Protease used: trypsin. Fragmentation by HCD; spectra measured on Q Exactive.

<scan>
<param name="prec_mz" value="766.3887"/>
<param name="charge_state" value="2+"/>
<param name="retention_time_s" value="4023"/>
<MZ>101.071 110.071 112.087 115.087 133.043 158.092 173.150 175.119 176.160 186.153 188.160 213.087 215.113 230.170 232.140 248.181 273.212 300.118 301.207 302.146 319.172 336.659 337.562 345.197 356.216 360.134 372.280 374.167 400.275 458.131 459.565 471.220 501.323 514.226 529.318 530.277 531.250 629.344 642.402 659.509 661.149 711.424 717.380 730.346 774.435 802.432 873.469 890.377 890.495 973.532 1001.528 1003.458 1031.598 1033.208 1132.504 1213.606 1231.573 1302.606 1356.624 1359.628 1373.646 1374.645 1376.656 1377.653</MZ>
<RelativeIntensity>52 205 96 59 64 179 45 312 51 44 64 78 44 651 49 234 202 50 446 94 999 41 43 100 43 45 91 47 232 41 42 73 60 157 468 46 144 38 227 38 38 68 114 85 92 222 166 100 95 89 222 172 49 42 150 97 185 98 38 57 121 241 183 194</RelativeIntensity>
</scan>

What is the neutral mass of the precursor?
First m/z − 1.00728, then × 2: 1530.763 Da.

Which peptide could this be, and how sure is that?
1. [TMT6plex]-AVELC[Carbamidomethyl]AQPDSGR | 99%

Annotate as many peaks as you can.
101.07 imm Q; 112.09 imm R-NH3; 133.04 imm C(cam); 158.09 y1-NH3+; 175.12 y1+; 213.09 int PD; 215.11 y2-NH3+; 230.17 tag ion; 232.14 y2+; 273.21 a1+; 300.12 int PDS; 301.21 b1+; 302.15 y3-NH3+; 319.17 y3+; 360.13 int C[Carbamidomethyl]AQ; 372.28 a2+; 400.28 b2+; 501.32 a3+; 514.23 y5-NH3+; 529.32 b3+; 531.25 y5+; 642.40 b4+; 730.35 y7+; 774.44 a5+; 802.43 b5+; 873.47 b6+; 890.38 y8+; 973.53 a7+; 1001.53 b7+; 1003.46 y9+; 1132.50 y10+; 1213.61 b9+; 1231.57 y11+

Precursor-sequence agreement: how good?
The error is -2.3 ppm, given a calculated m/z of 766.3904.

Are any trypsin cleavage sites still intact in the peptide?
Zero missed sites.

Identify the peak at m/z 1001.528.
The annotation at m/z 1001.528 is b7+, which stands for the first 7 residues (AVELCAQ), charge 1+.

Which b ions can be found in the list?
b1, b2, b3, b4, b5, b6, b7 and b9.